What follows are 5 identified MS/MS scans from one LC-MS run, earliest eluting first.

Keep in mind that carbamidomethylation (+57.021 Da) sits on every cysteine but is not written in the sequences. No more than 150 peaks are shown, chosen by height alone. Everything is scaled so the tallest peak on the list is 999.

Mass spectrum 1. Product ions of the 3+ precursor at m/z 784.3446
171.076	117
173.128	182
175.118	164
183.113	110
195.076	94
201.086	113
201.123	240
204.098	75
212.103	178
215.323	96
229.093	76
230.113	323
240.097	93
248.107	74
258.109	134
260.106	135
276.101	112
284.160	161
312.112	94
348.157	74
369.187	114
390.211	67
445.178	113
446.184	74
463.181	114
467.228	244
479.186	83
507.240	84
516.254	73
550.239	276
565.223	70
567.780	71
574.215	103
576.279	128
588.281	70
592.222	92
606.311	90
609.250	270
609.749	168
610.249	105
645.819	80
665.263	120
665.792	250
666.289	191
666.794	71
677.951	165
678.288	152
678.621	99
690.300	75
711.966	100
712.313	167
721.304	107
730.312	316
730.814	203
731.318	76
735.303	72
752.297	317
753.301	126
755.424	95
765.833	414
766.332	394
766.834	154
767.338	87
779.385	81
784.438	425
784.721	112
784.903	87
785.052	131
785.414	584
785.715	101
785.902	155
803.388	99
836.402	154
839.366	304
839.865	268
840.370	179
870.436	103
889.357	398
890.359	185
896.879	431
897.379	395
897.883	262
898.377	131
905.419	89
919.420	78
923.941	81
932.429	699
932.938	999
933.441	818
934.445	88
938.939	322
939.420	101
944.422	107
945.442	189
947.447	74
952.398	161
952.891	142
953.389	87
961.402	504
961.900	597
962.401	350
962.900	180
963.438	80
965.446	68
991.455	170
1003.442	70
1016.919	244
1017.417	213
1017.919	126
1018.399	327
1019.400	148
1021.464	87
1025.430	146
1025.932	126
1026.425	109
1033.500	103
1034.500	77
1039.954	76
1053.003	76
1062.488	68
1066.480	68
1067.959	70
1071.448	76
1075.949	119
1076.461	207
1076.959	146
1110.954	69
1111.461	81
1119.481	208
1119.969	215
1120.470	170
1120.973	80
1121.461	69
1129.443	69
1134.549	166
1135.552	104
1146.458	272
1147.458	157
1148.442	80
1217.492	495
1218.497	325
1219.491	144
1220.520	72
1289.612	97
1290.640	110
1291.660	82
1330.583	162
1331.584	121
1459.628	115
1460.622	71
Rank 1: ISTQEDFAEIAQEHSDCGSAR
Posterior probability: 0.99
Competing matches: none in contention
Modified residues: only the fixed ones
Elemental formula: C95H147N29O39S
Calculated mass: 2350.0132 Da
Precursor error: -0.5 ppm
Order not fixed by the main ion series: I1-S2, G18-A20
Fragment assignments: 961.900 (y17(2+)+i); 961.402 (y17(2+)); 1217.492 (y11); 896.879 (y16(2+)); 765.833 (y14(2+)); 889.357 (y8); 897.379 (y16(2+)+i); 766.332 (y14(2+)+i); 962.401 (y17(2+)+2i); 1018.399 (y9); 1218.497 (y11+i); 230.113 (int. TQ); 752.297 (y7); 730.312 (y13(2+)); 839.366 (y15(2+)); 550.239 (y5); 1146.458 (y10); 609.250 (y11(2+)); 839.865 (y15(2+)+i); 897.883 (y16(2+)+2i); 665.792 (y12(2+)); 1016.919 (y18-17(2+)); 201.123 (b2); 1017.417 (y18-17(2+)+i); 730.814 (y13(2+)+i); 666.289 (y12(2+)+i); 890.359 (y8+i); 173.128 (a2); 962.900 (y17(2+)+3i); 840.370 (y15(2+)+2i); 212.103 (int. TQ-18); 609.749 (y11(2+)+i); 175.118 (y1); 1330.583 (y12); 952.398 (y17-18(2+)); 284.160 (b3-18); 1147.458 (y10+i); 766.834 (y14(2+)+2i); 1019.400 (y9+i); 1025.430 (y18(2+)); 1219.491 (y11+2i); 258.109 (int. QE); 898.377 (y16(2+)+3i); 1017.919 (y18-17(2+)+2i); 753.301 (y7+i); 1025.932 (y18(2+)+i); 1331.584 (y12+i); 665.263 (y6); 1075.949 (y19(2+)); 1459.628 (y13); 463.181 (int. EDFA); 201.086 (int. AE); 445.178 (y8(2+)); 183.113 (b2-18); 1026.425 (y18(2+)+2i); 721.304 (y13-18(2+)); 610.249 (y11(2+)+2i); 240.097 (int. QE-18); 767.338 (y14(2+)+3i); 1111.461 (y20-17(2+)+i); 731.318 (y13(2+)+2i); 348.157 (int. FAE); 446.184 (int. STQE); 666.794 (y12(2+)+2i); 1460.622 (y13+i); 565.223 (y10-17(2+)); 1003.442 (b9-18); 1110.954 (y20-17(2+)); 390.211 (y4)

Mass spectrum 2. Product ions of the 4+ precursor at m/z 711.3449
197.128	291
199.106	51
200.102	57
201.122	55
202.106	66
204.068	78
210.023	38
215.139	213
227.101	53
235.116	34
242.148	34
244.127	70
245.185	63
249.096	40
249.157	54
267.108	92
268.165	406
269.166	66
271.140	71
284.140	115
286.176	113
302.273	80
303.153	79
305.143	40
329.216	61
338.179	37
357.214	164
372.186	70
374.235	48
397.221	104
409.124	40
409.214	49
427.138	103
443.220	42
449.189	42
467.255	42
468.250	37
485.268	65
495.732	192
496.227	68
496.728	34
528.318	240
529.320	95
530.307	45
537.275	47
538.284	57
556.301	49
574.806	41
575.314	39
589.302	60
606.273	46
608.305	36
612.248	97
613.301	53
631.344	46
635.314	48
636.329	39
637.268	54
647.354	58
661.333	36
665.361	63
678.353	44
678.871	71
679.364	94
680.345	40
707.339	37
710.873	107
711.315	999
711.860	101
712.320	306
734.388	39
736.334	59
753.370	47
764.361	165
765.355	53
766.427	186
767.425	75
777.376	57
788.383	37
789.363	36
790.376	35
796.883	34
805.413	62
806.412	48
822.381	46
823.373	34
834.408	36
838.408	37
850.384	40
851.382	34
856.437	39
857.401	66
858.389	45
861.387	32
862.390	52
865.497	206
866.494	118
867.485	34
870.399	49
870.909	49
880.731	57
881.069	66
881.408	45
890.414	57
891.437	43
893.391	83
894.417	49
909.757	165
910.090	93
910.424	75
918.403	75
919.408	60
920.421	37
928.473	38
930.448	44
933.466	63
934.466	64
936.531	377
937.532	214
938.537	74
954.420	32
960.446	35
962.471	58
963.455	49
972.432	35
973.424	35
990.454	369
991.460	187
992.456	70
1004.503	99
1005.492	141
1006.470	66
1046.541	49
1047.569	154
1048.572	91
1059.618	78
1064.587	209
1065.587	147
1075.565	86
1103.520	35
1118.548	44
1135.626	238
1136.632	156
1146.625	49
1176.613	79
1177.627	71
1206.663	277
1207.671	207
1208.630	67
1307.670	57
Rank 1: EHCPIVNLDKLWSM(ox)LPEGTMEQAK
Posterior probability: 0.90
Competing matches: none in contention
Modified residues: oxidation on M14
Elemental formula: C123H196N32O39S3
Calculated mass: 2841.3500 Da
Precursor error: +0.2 ppm
Order not fixed by the main ion series: E1-H2, P4-I5, D9-W12, T19-K24
Fragment assignments: 990.454 (y9); 495.732 (y9(2+)); 991.460 (y9+i); 764.361 (y7); 427.138 (b3); 267.108 (b2); 893.391 (y8); 1176.613 (y21-64(2+)); 992.456 (y9+2i); 1208.630 (y21(2+)); 736.334 (b6); 201.122 (y2-17); 637.268 (b5); 963.455 (b8); 870.399 (b14(2+)); 753.370 (b12(2+)); 409.124 (b3-18); 249.096 (b2-18); 850.384 (b7); 707.339 (y6); 788.383 (b13-17(2+)); 973.424 (y9-17); 972.432 (y9-18); 1103.520 (y10); 796.883 (b13(2+)); 851.382 (b7+i)

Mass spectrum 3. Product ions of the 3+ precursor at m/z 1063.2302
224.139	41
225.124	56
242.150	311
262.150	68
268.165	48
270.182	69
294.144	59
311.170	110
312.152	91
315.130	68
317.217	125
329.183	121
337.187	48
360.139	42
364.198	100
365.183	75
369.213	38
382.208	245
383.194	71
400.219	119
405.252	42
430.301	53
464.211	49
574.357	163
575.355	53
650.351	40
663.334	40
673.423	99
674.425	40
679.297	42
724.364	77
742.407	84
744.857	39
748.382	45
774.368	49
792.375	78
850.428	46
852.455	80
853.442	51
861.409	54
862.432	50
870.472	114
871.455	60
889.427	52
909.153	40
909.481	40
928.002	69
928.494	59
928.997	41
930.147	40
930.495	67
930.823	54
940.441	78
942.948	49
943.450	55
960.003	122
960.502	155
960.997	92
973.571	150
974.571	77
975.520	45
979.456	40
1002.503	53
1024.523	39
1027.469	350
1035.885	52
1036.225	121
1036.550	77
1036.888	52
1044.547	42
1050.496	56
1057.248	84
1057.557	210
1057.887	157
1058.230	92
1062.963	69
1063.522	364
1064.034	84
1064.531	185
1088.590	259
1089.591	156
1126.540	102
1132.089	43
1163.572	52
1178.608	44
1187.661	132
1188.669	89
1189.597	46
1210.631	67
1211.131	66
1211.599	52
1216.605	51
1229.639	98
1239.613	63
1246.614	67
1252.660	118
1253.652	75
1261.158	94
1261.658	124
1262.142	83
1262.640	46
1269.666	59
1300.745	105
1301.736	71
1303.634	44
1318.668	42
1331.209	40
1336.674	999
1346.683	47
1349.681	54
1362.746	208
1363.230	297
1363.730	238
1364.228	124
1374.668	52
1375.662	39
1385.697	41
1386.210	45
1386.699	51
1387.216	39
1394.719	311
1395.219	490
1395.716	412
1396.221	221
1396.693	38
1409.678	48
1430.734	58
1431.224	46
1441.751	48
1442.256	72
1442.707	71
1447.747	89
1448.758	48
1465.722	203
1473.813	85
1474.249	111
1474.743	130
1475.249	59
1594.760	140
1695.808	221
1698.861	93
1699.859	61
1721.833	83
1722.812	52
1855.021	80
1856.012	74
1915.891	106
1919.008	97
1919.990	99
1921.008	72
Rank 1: QLSAPGLTSASKQPGGM(ox)LM(ox)LVDNSVVGSIIGK
Posterior probability: 0.90
Competing matches: none in contention
Modified residues: oxidation on M17 and oxidation on M19
Elemental formula: C136H235N37O46S2
Calculated mass: 3186.6628 Da
Precursor error: +1.9 ppm
Order not fixed by the main ion series: Q1-L2, P5-L7, S9-Q13, P14-M19, N23-V25, G27-S28, I30-K32
Fragment assignments: 1395.219 (y28(2+)+i); 1395.716 (y28(2+)+2i); 1394.719 (y28(2+)); 242.150 (b2); 1088.590 (y11); 382.208 (b4-18); 1396.221 (y28(2+)+3i); 1057.557 (precursor-17(3+)); 574.357 (y6); 1057.887 (precursor-17(3+)+i); 1089.591 (y11+i); 960.502 (y19(2+)+i); 973.571 (y10); 1187.661 (y12); 317.217 (y3); 1261.658 (y25(2+)+i); 960.003 (y19(2+)); 329.183 (b3); 400.219 (b4); 1252.660 (b13-17); 311.170 (b3-18); 1300.745 (y13); 673.423 (y7); 1919.008 (y19); 1261.158 (y25(2+)); 960.997 (y19(2+)+2i); 1058.230 (precursor-17(3+)+2i); 312.152 (b3-17); 1188.669 (y12+i); 974.571 (y10+i); 1253.652 (b13-17+i); 383.194 (b4-17); 928.002 (y19-64(2+)); 1210.631 (y24(2+)); 1211.131 (y24(2+)+i); 1269.666 (b13); 1430.734 (y14-17); 225.124 (b2-17); 430.301 (y4); 575.355 (y6+i); 862.432 (b18-17(2+)); 268.165 (int. PGL); 224.139 (b2-18); 674.425 (y7+i); 650.351 (b7-17); 369.213 (int. LSAP)

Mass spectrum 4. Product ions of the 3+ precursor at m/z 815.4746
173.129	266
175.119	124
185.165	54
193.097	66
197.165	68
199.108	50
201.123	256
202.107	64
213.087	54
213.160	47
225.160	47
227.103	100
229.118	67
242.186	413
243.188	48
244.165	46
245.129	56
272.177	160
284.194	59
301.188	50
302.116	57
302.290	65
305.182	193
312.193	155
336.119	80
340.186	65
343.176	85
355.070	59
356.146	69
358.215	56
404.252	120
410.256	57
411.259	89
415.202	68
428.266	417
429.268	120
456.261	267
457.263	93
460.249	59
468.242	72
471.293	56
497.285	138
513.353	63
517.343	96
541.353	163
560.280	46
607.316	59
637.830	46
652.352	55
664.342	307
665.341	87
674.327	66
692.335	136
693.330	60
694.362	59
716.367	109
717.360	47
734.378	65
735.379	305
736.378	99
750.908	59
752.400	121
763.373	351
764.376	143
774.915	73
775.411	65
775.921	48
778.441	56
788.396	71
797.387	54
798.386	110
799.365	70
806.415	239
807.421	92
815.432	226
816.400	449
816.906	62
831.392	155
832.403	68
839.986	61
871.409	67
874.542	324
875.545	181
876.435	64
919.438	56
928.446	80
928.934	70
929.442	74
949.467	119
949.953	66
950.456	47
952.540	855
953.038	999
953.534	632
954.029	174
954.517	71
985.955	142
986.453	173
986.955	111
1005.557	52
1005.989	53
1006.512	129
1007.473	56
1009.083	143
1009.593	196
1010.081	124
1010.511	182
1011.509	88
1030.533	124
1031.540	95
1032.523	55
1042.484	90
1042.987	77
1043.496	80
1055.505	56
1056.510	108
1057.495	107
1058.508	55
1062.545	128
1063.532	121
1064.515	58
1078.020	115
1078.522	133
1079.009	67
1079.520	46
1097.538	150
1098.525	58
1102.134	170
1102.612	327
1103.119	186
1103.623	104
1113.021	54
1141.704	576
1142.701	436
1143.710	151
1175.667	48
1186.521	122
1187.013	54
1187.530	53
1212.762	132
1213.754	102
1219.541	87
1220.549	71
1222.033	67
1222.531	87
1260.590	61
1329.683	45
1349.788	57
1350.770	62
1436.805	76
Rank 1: LKWIPELQSHAPGIPFILVGTK
Posterior probability: 0.90
Competing matches: none in contention
Modified residues: none
Elemental formula: C118H186N28O28
Calculated mass: 2443.3991 Da
Precursor error: +1.2 ppm
Order not fixed by the main ion series: L1-K2, P5-S9, H10-A11, P12-I14, P15-I17, G20-K22
Fragment assignments: 953.038 (y18(2+)+i); 952.540 (y18(2+)); 953.534 (y18(2+)+2i); 1141.704 (y11); 1142.701 (y11+i); 428.266 (b3); 242.186 (b2); 874.542 (y8); 1009.593 (y19(2+)+i); 305.182 (y3); 875.545 (y8+i); 954.029 (y18(2+)+3i); 1102.134 (y20(2+)); 541.353 (b4); 1143.710 (y11+2i); 1009.083 (y19(2+)); 692.335 (int. PELQSH); 404.252 (y4); 429.268 (b3+i); 517.343 (y5); 340.186 (int. IPE); 513.353 (a4); 410.256 (b3-18); 1349.788 (y13); 358.215 (int. IPF); 652.352 (b11(2+)); 243.188 (b2+i); 225.160 (b2-17)

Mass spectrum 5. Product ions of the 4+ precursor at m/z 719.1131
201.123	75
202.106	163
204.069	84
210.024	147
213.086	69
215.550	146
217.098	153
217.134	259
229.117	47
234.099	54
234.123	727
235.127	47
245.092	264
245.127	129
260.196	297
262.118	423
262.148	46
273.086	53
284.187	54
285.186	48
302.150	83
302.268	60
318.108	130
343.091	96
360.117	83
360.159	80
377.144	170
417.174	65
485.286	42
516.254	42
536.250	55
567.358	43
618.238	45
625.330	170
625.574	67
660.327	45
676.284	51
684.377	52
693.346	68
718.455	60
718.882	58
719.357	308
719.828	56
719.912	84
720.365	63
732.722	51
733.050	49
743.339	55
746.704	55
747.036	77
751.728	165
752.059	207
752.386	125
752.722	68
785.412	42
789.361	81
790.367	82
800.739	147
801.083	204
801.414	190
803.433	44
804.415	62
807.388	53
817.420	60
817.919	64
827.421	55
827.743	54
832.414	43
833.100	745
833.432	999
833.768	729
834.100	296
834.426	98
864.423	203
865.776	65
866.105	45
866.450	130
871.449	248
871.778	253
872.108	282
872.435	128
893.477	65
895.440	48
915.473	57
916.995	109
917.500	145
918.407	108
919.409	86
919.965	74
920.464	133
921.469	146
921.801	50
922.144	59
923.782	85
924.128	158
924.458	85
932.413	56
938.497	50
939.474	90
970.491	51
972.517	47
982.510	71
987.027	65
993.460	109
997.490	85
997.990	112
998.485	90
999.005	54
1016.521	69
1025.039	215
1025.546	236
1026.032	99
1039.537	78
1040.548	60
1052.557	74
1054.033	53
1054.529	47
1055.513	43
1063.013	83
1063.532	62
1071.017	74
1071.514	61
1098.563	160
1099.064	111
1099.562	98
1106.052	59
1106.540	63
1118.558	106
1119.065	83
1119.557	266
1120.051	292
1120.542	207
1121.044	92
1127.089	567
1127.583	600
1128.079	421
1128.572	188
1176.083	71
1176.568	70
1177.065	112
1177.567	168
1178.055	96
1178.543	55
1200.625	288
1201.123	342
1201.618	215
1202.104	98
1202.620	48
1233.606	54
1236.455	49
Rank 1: NFDPFGFSEARPENLLFFREAEIK
Posterior probability: 0.90
Competing matches: none in contention
Modified residues: none
Elemental formula: C134H193N33O38
Calculated mass: 2872.4184 Da
Precursor error: +1.7 ppm
Order not fixed by the main ion series: S8-E9, A10-R11, P12-L16, F17-E22, I23-K24
Fragment assignments: 833.432 (y21(3+)+i); 833.100 (y21(3+)); 833.768 (y21(3+)+2i); 234.123 (a2); 1127.583 (y19(2+)+i); 1127.089 (y19(2+)); 262.118 (b2); 1128.079 (y19(2+)+2i); 1201.123 (y20(2+)+i); 260.196 (y2); 834.100 (y21(3+)+3i); 1200.625 (y20(2+)); 872.108 (y22(3+)+2i); 245.092 (b2-17); 217.134 (int. PF-28); 871.778 (y22(3+)+i); 871.449 (y22(3+)); 1025.546 (y17(2+)+i); 1025.039 (y17(2+)); 1201.618 (y20(2+)+2i); 752.059 (y19(3+)+i); 1128.572 (y19(2+)+3i); 377.144 (b3); 751.728 (y19(3+)); 1098.563 (y18(2+)); 800.739 (y20(3+)); 917.500 (y15(2+)+i); 920.464 (y23(3+)); 245.127 (int. PF); 1099.064 (y18(2+)+i); 916.995 (y15(2+)); 1118.558 (y19-17(2+)); 1099.562 (y18(2+)+2i); 302.150 (int. PFG); 1119.065 (y19-17(2+)+i); 360.117 (b3-17); 1039.537 (y8); 213.086 (int. DP); 1016.521 (y17-17(2+)); 417.174 (int. DPFG); 1040.548 (y8+i); 536.250 (int. PFGFS); 732.722 (y18(3+)); 733.050 (y18(3+)+i); 972.517 (y16-18(2+)); 235.127 (a2+i); 803.433 (y13(2+))
Probable co-eluting peptide: LKAGEPLDDLLEGFEEVQR/3 at m/z 720.04, with 660.327 (y5); 864.423 (y7); 939.474 (b9); 993.460 (y8); 1052.557 (b10); 1106.540 (y9)

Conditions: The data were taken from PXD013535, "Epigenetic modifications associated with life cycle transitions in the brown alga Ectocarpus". This sample is of Ectocarpus siliculosus origin. Histones acid-extracted from isolated nuclei, TCA-precipitated, separated on 14% SDS-PAGE; bands excised and digested with trypsin/LysC (or chymotrypsin, ArgC, elastase); nanoLC-MS/MS on Q Exactive HF-X or TripleTOF 6600, Mascot search. The sample: strain: Ec32; material: histones from isolated nuclei; extract: acid-extracted histones, SDS-PAGE gel band, protease digest. Enzyme used for proteolysis: trypsin. MS/MS on Q Exactive HF-X, fragmentation by HCD.